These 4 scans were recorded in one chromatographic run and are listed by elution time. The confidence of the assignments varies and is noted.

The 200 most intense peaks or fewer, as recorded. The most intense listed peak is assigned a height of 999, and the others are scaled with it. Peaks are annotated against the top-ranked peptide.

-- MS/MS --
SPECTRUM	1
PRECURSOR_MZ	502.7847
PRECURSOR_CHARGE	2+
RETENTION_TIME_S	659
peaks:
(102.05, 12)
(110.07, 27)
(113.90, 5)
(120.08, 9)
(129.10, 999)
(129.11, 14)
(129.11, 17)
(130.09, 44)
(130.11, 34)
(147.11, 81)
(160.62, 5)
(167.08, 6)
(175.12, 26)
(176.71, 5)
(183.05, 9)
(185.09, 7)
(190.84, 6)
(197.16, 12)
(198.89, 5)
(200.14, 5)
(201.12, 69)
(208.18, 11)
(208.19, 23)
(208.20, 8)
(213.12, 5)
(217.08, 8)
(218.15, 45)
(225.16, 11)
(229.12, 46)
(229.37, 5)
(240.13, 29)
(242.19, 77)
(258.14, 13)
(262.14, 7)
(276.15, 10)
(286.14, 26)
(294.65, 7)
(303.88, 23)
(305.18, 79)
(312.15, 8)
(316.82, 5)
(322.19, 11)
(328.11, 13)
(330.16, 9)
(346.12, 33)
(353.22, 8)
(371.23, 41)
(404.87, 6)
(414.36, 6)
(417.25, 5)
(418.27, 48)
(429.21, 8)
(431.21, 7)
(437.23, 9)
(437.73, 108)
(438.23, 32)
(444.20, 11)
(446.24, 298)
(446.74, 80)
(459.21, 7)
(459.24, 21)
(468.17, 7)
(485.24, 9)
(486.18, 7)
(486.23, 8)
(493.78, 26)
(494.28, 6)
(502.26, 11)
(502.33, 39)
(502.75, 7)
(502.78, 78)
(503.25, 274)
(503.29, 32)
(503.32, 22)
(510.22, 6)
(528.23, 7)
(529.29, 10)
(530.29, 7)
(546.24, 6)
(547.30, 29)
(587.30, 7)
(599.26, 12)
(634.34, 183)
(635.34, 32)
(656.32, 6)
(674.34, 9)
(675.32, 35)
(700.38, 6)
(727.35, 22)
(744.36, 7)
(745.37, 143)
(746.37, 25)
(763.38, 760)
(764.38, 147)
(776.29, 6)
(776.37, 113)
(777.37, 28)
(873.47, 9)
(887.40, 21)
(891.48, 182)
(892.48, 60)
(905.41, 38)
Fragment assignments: 102.05 -> E immonium | 129.10 -> y1-H2O | 130.09 -> y1-NH3 | 147.11 -> y1 | 200.14 -> y2-H2O | 201.12 -> y2-NH3 | 217.08 -> Q[Deamidated]S internal | 218.15 -> y2 | 225.16 -> b2-NH3 | 242.19 -> b2 | 258.14 -> KQ[Deamidated] internal | 305.18 -> y3 | 312.15 -> SEL-H2O internal | 328.11 -> Q[Deamidated]SE-H2O internal | 330.16 -> SEL internal | 346.12 -> Q[Deamidated]SE internal | 353.22 -> b3-H2O | 371.23 -> b3 | 418.27 -> y4 | 437.23 -> y8-H2O++ | 437.73 -> y8-NH3++ | 438.23 -> y8-NH3++ 13C | 446.24 -> y8++ | 446.74 -> y8++ 13C | 459.21 -> Q[Deamidated]SEL internal | 493.78 -> precursor-H2O++ | 494.28 -> precursor-H2O++ 13C | 502.78 -> precursor++ | 503.29 -> precursor++ 13C | 529.29 -> y5-H2O | 547.30 -> y5 | 587.30 -> b5 | 634.34 -> y6 | 635.34 -> y6 13C | 700.38 -> b6 | 745.37 -> y7-H2O | 746.37 -> y7-H2O 13C | 763.38 -> y7 | 764.38 -> y7 13C | 873.47 -> y8-H2O | 891.48 -> y8 | 892.48 -> y8 13C
Proposed sequence: IKQ[Deamidated]SELSAK, probability 0.99
Modifications: deamidation on Q3 | Monoisotopic mass: 1003.5550 Da | Taxon: Homo sapiens | Order not fixed by the main ion series: none

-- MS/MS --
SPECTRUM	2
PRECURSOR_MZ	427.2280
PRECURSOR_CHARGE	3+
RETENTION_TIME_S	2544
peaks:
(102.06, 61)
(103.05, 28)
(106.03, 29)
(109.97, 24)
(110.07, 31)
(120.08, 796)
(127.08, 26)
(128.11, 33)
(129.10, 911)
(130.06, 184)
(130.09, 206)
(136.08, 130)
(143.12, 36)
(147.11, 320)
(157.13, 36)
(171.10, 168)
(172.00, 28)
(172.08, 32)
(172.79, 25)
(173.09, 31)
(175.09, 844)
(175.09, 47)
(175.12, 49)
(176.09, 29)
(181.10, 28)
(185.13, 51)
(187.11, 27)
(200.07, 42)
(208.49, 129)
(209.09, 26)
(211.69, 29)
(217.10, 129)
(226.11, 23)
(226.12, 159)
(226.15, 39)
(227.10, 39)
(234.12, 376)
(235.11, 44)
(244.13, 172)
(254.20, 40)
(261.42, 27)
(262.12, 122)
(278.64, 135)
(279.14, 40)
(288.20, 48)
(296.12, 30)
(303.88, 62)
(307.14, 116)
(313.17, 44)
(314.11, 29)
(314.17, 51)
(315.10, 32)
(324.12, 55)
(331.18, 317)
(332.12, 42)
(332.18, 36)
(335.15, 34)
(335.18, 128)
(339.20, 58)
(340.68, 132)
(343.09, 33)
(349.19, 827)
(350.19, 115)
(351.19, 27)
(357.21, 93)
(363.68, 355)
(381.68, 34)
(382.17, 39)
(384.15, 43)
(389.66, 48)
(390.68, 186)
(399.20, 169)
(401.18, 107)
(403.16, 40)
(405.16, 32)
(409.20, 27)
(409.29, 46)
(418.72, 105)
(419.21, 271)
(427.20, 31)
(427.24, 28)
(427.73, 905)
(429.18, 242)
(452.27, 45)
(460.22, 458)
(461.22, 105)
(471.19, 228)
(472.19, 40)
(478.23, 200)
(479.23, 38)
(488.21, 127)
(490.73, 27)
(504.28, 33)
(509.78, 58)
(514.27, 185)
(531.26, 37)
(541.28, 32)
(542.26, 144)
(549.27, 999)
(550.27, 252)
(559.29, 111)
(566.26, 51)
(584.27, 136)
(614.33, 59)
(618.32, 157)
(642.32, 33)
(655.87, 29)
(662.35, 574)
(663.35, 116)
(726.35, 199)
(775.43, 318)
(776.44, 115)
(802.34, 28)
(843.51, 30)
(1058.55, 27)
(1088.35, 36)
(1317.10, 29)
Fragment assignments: 102.06 -> E immonium | 120.08 -> F immonium | 129.10 -> y1-H2O | 130.09 -> y1-NH3 | 147.11 -> y1 | 157.13 -> LA-CO internal | 175.09 -> y2++ | 185.13 -> LA internal | 234.12 -> a2 | 244.13 -> DK internal | 262.12 -> b2 | 314.11 -> EW[Oxidation]-H2O internal | 314.17 -> LAE internal | 331.18 -> y2-H2O | 332.12 -> EW[Oxidation] internal | 332.18 -> y2-H2O 13C | 349.19 -> y2 | 350.19 -> y2 13C | 357.21 -> DKI internal | 403.16 -> AEW[Oxidation] internal | 452.27 -> y7++ | 460.22 -> y3-H2O | 461.22 -> y3-H2O 13C | 478.23 -> y3 | 479.23 -> y3 13C | 488.21 -> b4-NH3 | 504.28 -> FDKI internal | 509.78 -> y8++ | 531.26 -> y4-H2O | 549.27 -> y4 | 550.27 -> y4 13C | 618.32 -> b5 | 662.35 -> y5 | 663.35 -> y5 13C | 775.43 -> y6 | 776.44 -> y6 13C
Proposed sequence: NFDKILAEW[Oxidation]K, probability 0.75

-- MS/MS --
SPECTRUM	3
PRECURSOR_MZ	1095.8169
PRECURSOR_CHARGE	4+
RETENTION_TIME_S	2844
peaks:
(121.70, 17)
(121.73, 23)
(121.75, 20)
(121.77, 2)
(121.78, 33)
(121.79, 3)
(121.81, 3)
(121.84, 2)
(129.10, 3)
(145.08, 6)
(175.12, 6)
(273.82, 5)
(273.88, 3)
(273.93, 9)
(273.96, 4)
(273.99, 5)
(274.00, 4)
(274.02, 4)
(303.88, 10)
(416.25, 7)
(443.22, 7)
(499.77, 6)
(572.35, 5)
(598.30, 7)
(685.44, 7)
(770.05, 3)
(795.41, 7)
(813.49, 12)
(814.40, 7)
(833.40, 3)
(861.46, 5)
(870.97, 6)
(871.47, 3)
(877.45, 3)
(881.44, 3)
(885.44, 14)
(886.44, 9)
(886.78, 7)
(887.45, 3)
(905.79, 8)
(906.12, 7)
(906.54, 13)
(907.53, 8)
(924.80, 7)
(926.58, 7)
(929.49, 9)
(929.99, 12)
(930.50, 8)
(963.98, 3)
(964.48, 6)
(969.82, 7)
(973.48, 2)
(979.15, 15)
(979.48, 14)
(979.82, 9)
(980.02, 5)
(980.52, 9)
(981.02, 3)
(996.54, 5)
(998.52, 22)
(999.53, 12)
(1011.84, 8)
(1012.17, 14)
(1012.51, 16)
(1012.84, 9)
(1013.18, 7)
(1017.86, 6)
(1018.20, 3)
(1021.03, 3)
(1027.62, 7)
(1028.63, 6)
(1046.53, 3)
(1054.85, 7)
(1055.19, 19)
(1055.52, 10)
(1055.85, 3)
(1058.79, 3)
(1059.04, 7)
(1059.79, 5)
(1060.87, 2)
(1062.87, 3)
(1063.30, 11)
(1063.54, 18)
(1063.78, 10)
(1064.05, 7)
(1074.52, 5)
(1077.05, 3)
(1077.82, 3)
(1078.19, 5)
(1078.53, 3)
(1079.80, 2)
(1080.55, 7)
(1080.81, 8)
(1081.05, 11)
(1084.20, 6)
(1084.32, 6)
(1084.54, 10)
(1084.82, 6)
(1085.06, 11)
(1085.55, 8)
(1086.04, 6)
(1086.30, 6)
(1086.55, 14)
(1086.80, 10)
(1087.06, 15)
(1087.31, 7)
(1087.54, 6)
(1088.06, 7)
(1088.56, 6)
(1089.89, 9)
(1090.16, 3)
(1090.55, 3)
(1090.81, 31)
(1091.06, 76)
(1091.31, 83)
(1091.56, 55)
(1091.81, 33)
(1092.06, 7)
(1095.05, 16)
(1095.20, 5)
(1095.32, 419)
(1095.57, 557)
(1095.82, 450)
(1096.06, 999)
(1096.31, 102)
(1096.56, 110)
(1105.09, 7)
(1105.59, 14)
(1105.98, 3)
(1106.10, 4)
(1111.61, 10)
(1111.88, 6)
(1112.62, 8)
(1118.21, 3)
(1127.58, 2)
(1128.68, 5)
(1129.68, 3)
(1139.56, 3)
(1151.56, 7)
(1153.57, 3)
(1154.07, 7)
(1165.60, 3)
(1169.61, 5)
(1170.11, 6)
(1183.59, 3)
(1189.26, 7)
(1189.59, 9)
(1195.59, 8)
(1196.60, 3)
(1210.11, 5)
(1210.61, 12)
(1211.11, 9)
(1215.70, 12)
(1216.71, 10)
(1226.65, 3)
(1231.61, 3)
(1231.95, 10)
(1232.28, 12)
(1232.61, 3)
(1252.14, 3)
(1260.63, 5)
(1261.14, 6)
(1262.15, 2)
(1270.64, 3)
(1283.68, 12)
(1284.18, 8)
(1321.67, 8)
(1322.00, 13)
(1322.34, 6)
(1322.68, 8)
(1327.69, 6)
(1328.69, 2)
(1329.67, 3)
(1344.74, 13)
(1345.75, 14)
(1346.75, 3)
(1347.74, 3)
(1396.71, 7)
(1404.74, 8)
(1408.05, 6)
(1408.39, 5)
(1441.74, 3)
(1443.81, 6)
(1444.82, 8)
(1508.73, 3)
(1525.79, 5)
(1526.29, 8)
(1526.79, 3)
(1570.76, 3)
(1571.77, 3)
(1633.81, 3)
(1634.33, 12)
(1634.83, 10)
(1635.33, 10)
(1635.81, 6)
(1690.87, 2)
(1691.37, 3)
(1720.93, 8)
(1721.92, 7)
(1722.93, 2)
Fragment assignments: 129.10 -> y1-H2O | 416.25 -> y4 | 443.22 -> b9++ | 499.77 -> b10++ | 572.35 -> y5 | 685.44 -> y6 | 795.41 -> y14-NH3++ | 813.49 -> y7 | 814.40 -> b8 | 885.44 -> b9 | 886.44 -> b9 13C | 887.45 -> b9 13C2 | 905.79 -> b25+++ | 906.12 -> b25+++ 13C | 924.80 -> b26+++ | 926.58 -> y8 | 929.49 -> y17++ | 929.99 -> y17++ 13C | 930.50 -> y17++ 13C2 | 964.48 -> b18++ | 979.15 -> b27+++ | 979.48 -> b27+++ 13C | 980.02 -> y18++ | 980.52 -> b10-H2O | 998.52 -> b10 | 999.53 -> b10 13C | 1017.86 -> y27+++ | 1018.20 -> y27+++ 13C | 1021.03 -> b19++ | 1027.62 -> y9 | 1028.63 -> y9 13C | 1055.19 -> b29+++ | 1055.52 -> b29+++ 13C | 1055.85 -> b29+++ 13C2 | 1060.87 -> y28+++ | 1077.05 -> b20-NH3++ | 1084.20 -> b30+++ | 1084.54 -> b30+++ 13C | 1089.89 -> y29+++ | 1090.81 -> precursor-H2O++++ | 1091.06 -> precursor-NH3++++ | 1091.31 -> precursor-NH3++++ 13C | 1091.56 -> precursor-NH3++++ 13C2 | 1091.81 -> precursor-NH3++++ 13C3 | 1095.32 -> precursor++++ | 1095.57 -> precursor++++ 13C | 1095.82 -> precursor++++ 13C2 | 1096.06 -> precursor++++ 13C3 | 1105.09 -> y20++ | 1105.59 -> y20++ 13C | 1106.10 -> y20++ 13C2 | 1111.61 -> b11 | 1112.62 -> b11 13C | 1127.58 -> y30+++ | 1128.68 -> y10 | 1129.68 -> y10 13C | 1151.56 -> b32+++ | 1154.07 -> b21++ | 1169.61 -> y21++ | 1170.11 -> y21++ 13C | 1189.26 -> b33+++ | 1189.59 -> b33+++ 13C | 1210.61 -> b22++ | 1211.11 -> b22++ 13C | 1215.70 -> y11 | 1231.95 -> b34+++ | 1232.28 -> b34+++ 13C | 1232.61 -> b34+++ 13C2 | 1252.14 -> b23-H2O++ | 1283.68 -> y23++ | 1284.18 -> y23++ 13C | 1321.67 -> b36+++ | 1322.00 -> b36+++ 13C | 1322.34 -> b36+++ 13C2 | 1322.68 -> b36+++ 13C3 | 1327.69 -> b13 | 1328.69 -> b13 13C | 1329.67 -> b24++ | 1344.74 -> y12 | 1345.75 -> y12 13C | 1346.75 -> y12 13C2 | 1347.74 -> y24++ | 1404.74 -> y25++ | 1408.05 -> y39+++ | 1408.39 -> y39+++ 13C | 1441.74 -> b14 | 1443.81 -> y13 | 1444.82 -> y13 13C | 1508.73 -> b28-H2O++ | 1570.76 -> b15 | 1571.77 -> b15 13C | 1634.33 -> y29++ | 1634.83 -> y29++ 13C | 1635.33 -> y29++ 13C2 | 1690.87 -> y30++ | 1691.37 -> y30++ 13C | 1720.93 -> y16 | 1721.92 -> y16 13C | 1722.93 -> y16 13C2
Proposed sequence: RPSSGISEALISENENKN[Deamidated]LEHLTHGGYVESTTLQIRPATK isolated at M+2, probability 0.50 or RPSSGISEALISENEN[Deamidated]KNLEHLTHGGYVESTTLQIRPATK isolated at M+2, probability 0.20 or RPSSGISEALISENENKNLEHLTHGGYVESTTLQIRPATK isolated at M+3, probability 0.15 or RPSSGISEALISEN[Deamidated]ENKNLEHLTHGGYVESTTLQIRPATK isolated at M+2, probability 0.05
Deamidation and a 13C precursor both add about 1 Da.
Taxon: Homo sapiens

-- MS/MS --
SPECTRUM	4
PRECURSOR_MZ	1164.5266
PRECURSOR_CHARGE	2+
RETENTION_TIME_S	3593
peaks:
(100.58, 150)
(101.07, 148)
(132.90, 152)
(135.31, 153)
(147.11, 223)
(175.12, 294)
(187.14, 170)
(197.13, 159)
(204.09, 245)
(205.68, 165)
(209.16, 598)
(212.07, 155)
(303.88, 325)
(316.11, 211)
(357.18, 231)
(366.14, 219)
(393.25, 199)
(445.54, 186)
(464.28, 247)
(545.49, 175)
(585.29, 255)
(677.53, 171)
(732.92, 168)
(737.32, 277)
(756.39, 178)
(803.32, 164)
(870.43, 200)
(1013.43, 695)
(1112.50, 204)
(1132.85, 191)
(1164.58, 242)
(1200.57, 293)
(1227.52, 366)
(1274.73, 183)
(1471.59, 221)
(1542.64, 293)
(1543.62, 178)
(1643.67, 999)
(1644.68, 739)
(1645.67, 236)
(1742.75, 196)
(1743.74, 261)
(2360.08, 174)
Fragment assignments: 175.12 -> y1 | 316.11 -> DAE internal | 585.29 -> b6 | 737.32 -> y6 | 1013.43 -> y8 | 1112.50 -> y9 | 1227.52 -> y10 | 1471.59 -> y12 | 1542.64 -> y13 | 1643.67 -> y14 | 1644.68 -> y14 13C | 1645.67 -> y14 13C2 | 1742.75 -> y15 | 1743.74 -> y15 13C
Proposed sequence: GLVDAEVTADEDVEFSC[Carbamidomethyl]EVSR isolated at M+1, probability 0.90
Modifications: carbamidomethylation on C17 | Monoisotopic mass: 2326.0271 Da | Taxon: Homo sapiens | Order not fixed by the main ion series: G1-E6, D10-E11, E14-F15, S16-S20

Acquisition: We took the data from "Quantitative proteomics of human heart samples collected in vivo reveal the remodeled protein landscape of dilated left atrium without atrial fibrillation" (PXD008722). Organism(s): Homo sapiens. Recorded for this sample: material: right atrium biopsy; clinical group: mitral valve regurgitation; fraction: 12. Peptides were generated by digestion with trypsin. Which instrument and fragmentation? Q Exactive and HCD.